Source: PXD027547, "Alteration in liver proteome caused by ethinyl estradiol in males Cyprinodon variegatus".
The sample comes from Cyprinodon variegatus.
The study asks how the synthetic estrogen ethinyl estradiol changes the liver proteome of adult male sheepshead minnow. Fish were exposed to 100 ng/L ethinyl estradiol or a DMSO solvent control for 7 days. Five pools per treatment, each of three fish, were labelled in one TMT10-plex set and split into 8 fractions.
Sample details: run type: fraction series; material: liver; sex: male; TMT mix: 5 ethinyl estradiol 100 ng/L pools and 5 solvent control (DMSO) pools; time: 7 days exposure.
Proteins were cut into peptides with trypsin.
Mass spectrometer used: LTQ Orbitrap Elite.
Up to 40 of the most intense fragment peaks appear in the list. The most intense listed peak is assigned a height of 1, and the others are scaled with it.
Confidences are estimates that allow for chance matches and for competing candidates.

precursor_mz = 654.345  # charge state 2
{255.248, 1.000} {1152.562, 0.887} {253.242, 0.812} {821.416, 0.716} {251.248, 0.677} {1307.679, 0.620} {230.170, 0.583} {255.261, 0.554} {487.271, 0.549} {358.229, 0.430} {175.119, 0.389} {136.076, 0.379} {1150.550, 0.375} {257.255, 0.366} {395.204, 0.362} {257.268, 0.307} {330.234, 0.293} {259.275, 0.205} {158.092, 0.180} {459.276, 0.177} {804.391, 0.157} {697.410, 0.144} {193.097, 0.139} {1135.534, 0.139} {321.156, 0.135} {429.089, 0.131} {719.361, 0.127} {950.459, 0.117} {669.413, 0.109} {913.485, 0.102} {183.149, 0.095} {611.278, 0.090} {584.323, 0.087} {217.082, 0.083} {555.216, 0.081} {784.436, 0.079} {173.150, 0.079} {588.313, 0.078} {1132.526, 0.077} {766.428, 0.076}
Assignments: 175.12 -> y1 +R, 395.20 -> y3 +GY, 611.28 -> y5 +SE, 821.42 -> y7 +PL, 950.46 -> y8 +E, 358.23 -> b1 +(tmt)-Q, 487.27 -> b2 +E, 584.32 -> b3 +P, 697.41 -> b4 +L, 784.44 -> b5 +S, 913.49 -> b6 +E, 158.09 -> y1-NH3, 321.16 -> y2-NH3, 804.39 -> y7-NH3, 766.43 -> b5-H2O, 330.23 -> a1, 459.28 -> a2, 669.41 -> a4, 1307.68 -> p, 136.08 -> imm(Y), 230.17 -> cleaved tag
Shortlist: {"(tmt)-QEPLSEGYR": 0.99}
Mods: a TMT 6/10/11-plex tag on the N-terminus
Molecular formula: C54[13C]4H91N14[15N]O19
Explained intensity: 48%
Backbone bonds with an ion: 7 of 8
Observed mass: 1306.675 Da